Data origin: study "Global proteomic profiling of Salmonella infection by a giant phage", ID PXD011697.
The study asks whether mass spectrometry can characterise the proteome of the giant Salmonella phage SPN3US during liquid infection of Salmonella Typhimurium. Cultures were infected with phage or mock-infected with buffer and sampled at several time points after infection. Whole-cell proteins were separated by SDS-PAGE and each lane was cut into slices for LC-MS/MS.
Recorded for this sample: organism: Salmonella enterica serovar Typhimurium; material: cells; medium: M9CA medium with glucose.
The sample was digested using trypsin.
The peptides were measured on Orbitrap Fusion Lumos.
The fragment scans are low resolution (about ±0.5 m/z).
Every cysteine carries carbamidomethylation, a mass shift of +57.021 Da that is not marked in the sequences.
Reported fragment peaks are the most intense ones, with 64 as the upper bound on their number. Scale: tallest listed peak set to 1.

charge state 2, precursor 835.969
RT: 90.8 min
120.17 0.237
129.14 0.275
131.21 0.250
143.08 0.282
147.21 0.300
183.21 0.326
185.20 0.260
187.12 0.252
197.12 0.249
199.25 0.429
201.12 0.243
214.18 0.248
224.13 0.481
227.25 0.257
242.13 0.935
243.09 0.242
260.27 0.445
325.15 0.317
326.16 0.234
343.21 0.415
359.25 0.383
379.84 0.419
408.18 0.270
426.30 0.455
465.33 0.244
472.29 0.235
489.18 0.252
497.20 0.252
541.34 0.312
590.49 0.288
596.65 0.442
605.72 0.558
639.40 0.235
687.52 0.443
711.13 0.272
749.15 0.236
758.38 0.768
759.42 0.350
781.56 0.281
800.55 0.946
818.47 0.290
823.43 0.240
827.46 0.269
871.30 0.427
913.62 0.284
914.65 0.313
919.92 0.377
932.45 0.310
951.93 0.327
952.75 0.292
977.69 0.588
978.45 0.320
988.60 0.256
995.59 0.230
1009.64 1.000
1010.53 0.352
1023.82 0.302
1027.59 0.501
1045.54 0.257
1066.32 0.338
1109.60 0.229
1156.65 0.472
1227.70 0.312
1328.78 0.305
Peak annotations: 147.21 = y1 +K | 260.27 = y2 +I | 359.25 = y3 +V | 472.29 = y4 +L | 687.52 = y6 +NT | 800.55 = y7 +I | 913.62 = y8 +I | 1027.59 = y9 +N | 1156.65 = y10 +E | 1227.70 = y11 +A | 1328.78 = y12 +T | 242.13 = b2 +(+42.01)-AQ | 343.21 = b3 +T | 758.38 = b7 | 871.30 = b8 +I | 129.14 = y1-H2O | 224.13 = b2-H2O | 325.15 = b3-H2O | 426.30 = b4-H2O | 497.20 = b5-H2O | 214.18 = a2 | 759.42 = b7 isotope
First choice: (+42.01)-AQTTAENIINTLVIK (medium, 65%); else (+42.01)-AQTTAENIINTIVIK (very low, 15%)
Mass alone cannot separate the I and L versions.